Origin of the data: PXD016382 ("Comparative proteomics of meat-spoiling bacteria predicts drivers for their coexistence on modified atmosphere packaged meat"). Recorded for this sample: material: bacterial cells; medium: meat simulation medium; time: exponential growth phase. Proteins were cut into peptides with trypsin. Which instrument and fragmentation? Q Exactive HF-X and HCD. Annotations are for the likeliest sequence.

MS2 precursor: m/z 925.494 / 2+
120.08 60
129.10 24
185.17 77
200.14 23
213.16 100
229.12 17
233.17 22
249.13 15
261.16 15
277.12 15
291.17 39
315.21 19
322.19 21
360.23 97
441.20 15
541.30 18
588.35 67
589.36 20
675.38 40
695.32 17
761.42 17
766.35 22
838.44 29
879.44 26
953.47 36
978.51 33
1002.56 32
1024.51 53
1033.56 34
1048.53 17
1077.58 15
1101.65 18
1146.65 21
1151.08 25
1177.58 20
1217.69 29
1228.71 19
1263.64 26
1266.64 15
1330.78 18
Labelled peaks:
1033.56	y10
1146.65	y11 +I
1217.69	y12 +A
1330.78	y13 +L
129.10	y1-H2O
120.08	F immonium
Best match: NSNGFLAISDVLNSSIAK 60%; anything else 40%
Precursor neutral mass: 1848.973 Da